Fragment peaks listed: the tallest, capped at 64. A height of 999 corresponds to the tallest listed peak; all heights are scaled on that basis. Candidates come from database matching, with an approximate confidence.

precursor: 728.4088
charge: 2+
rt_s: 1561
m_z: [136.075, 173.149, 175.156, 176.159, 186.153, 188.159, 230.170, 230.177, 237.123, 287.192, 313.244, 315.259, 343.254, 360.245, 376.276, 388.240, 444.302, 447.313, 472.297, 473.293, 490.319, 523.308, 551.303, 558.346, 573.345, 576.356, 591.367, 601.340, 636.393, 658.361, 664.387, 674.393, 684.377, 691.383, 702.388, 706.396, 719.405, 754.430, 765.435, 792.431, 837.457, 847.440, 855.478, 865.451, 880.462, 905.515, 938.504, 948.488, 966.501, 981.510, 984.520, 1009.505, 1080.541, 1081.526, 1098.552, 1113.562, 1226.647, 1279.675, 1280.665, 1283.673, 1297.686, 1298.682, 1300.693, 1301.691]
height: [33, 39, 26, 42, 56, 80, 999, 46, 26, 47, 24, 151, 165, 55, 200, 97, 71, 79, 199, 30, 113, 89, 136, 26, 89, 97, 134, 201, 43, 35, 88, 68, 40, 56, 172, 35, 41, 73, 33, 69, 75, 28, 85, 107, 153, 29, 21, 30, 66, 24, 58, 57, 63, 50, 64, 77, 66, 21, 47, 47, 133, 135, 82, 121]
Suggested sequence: [TMT6plex]-LEETYTNK[TMT6plex] - 0.99
Calculated mass: 1454.8023 Da
Error: +0.5 ppm
Explained intensity: 59%
Protein match: Hydroxymethylglutaryl-CoA synthase, mitochondrial (Hmgcs2, P22791)
Protein's organism: Rattus norvegicus
Fragment ions: y1 at 376.276, y2 at 490.319, y3 at 591.367, y4 at 754.430, y5 at 855.478, y6 at 984.520, y7 at 1113.562, b1 at 343.254, b2 at 472.297, b3 at 601.340, b4 at 702.388, b5 at 865.451, b6 at 966.501, b7 at 1080.541, y2-17 at 473.293, b4-18 at 684.377, b5-18 at 847.440, b6-18 at 948.488, a1 at 315.259, a2 at 444.302, a3 at 573.345, a4 at 674.393, a5 at 837.457, a6 at 938.504, parent-18^2 at 719.405, imm(Y) at 136.075, intact tag at 230.170

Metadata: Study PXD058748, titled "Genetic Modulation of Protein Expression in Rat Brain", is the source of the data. The origin of the sample is Rattus norvegicus. Conditions of this sample: material: whole brain. Digest: trypsin. MS/MS on Orbitrap Fusion, fragmentation by HCD.